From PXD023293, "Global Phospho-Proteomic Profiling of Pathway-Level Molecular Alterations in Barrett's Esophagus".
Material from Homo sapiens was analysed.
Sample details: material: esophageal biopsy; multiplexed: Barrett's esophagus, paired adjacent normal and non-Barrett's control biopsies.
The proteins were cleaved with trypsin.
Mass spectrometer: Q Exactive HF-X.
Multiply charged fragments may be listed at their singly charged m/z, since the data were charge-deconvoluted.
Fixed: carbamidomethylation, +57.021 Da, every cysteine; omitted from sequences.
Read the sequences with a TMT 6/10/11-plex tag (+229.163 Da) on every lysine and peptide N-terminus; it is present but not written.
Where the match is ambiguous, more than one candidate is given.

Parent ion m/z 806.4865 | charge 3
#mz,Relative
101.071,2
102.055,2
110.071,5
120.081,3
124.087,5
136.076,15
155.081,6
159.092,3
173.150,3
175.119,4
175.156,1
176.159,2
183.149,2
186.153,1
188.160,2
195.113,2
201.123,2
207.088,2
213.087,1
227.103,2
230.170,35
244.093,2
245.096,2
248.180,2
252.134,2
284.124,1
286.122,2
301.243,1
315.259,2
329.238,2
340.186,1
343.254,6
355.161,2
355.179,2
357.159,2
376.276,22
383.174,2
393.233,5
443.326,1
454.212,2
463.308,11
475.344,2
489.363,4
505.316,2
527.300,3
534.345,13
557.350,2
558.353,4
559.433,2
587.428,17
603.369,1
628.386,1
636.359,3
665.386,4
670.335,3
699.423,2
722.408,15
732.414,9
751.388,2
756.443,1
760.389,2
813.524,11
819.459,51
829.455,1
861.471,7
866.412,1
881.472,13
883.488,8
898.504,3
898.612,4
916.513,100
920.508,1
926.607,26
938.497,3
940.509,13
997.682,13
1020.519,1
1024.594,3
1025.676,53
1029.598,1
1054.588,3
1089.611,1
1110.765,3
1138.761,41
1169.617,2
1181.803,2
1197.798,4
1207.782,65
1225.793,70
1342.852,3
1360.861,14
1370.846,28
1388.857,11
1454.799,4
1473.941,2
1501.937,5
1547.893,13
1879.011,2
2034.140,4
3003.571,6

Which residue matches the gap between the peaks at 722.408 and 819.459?
The observed gap, 97.051, agrees with the residue mass of proline (P), 97.053.

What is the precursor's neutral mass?
Taking the proton mass 1.00728 off the m/z and then multiplying by 3 gives 2416.438 Da.

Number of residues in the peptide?
Residue count: 16.

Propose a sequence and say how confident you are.
KPELVISYLPPGMASK (confidence 99%)

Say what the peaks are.
102.055 E immonium | 136.076 Y immonium | 155.081 PG internal | 195.113 PP internal | 201.123 IS internal | 227.103 PE internal | 230.170 intact tag | 252.134 PPG internal | 286.122 PGM internal | 340.186 PEL internal | 357.159 PGMA internal | 376.276 y1+ | 383.174 PPGM internal | 454.212 PPGMA internal | 463.308 y2+ | 534.345 y3+ | 559.433 a1+ | 587.428 b1+ | 665.386 y4+ | 722.408 y5+ | 813.524 b3+ | 819.459 y6+ | 898.504 y7-H2O+ | 898.612 a4+ | 916.513 y7+ | 926.607 b4+ | 997.682 a5+ | 1025.676 b5+ | 1029.598 y8+ | 1110.765 a6+ | 1138.761 b6+ | 1197.798 a7+ | 1207.782 b7-H2O+ | 1225.793 b7+ | 1360.861 a8+ | 1370.846 b8-H2O+ | 1388.857 b8+ | 1473.941 a9+ | 1501.937 b9+

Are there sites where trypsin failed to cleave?
None were missed.

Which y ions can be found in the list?
y1, y2, y3, y4, y5, y6, y7 and y8.

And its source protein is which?
General transcription factor II-I (GTF2I, P78347), residues 645 to 660.